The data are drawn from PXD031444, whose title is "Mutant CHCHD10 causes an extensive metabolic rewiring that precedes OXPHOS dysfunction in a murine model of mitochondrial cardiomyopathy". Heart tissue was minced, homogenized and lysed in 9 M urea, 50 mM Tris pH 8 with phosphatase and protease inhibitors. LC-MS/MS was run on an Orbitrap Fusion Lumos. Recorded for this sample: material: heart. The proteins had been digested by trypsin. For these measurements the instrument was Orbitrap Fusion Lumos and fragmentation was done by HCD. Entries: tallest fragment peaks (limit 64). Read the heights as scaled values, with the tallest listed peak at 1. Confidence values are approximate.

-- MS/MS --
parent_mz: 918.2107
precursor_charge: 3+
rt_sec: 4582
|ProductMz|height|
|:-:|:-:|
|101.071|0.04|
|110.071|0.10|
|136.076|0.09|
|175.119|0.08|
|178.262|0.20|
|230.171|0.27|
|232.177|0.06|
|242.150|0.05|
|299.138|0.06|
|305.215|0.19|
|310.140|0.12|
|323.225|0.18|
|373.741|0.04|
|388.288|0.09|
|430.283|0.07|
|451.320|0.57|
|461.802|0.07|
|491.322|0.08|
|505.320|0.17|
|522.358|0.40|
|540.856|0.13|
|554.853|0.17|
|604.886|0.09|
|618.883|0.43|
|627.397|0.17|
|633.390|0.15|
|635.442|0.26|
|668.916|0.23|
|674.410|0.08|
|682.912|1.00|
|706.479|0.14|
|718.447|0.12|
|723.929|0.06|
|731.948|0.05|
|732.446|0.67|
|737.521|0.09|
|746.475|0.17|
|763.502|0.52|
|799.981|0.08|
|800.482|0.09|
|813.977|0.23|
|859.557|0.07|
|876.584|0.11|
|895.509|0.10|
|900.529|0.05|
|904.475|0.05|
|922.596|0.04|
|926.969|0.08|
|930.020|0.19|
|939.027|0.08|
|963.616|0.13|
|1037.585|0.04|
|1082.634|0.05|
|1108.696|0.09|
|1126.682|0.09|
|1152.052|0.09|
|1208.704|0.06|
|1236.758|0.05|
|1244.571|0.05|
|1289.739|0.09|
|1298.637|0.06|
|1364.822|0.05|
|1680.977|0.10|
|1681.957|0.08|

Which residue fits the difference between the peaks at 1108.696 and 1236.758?
With a residue mass of 128.059, glutamine (Q) matches the gap of 128.062.

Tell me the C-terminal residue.
Lysine, written K.

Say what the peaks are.
451.320: y1+
522.358: y2+
635.442: y3+
706.479: y4+
763.502: y5+
876.584: y6+
963.616: y7+
1126.682: y8+
1289.739: y9+
737.521: b1+
922.596: b3+
461.802: b3++
505.320: b4++
1108.696: b5+
554.853: b5++
1236.758: b6+
618.883: b6++
1364.822: b7+
682.912: b7++
732.446: b8++
813.977: b9++
895.509: b10++
939.027: b11++
746.475: y5-NH3+
373.741: y5-NH3++
859.557: y6-NH3+
430.283: y6-NH3++
723.929: b8-NH3++
930.020: b11-H2O++
242.150: internal IGA
101.071: Q immonium
136.076: Y immonium
305.215: whole tag

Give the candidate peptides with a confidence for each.
[TMTpro]-K[TMTpro]GQSVQQVYYSIGALAK[TMTpro] [99%]